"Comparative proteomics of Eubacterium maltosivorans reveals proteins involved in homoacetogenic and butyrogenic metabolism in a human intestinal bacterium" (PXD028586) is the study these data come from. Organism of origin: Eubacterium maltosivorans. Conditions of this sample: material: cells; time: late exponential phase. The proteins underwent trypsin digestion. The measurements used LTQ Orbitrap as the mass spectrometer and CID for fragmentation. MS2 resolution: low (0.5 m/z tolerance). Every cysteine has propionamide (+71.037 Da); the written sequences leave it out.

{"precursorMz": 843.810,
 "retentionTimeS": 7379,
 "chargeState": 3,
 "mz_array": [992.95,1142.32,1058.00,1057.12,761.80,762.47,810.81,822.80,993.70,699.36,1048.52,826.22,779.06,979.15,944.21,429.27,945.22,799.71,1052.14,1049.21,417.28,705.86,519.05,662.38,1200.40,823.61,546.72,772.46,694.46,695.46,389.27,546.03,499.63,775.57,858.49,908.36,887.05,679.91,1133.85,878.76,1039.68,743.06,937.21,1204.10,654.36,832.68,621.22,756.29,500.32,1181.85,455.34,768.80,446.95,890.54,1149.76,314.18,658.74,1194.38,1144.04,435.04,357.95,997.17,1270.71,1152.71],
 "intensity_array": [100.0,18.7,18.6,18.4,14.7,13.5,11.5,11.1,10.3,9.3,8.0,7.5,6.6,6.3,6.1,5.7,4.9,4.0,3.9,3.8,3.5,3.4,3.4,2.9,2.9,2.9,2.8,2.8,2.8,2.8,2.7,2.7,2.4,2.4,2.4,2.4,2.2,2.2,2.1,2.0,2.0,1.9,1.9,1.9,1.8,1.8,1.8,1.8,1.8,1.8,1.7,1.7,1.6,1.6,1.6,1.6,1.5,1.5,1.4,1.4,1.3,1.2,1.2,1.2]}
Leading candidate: VFGIEPNEPVVHEVVVALLANKR
Reliability: good
Alternatives: n/a
Elemental formula: C116H189N31O32
Matched intensity: 49%
Bonds covered: 6 of 22
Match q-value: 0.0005
Protein: Large ribosomal subunit protein uL4 (rplD, A0A4P9C855)
Protein positions: 23-45
Precursor neutral mass: 2528.408 Da
Stretches of unproven order: G3-E5, P9-R23
Interpreted peaks: 389.27 -> a4 | 761.80 -> y21^3 | 810.81 -> y22^3 | 822.80 -> y15^2 | 887.05 -> y16^2 | 944.21 -> y17^2 | 992.95 -> y18^2 | 1057.12 -> y19^2 or b20^2 | 1142.32 -> y21^2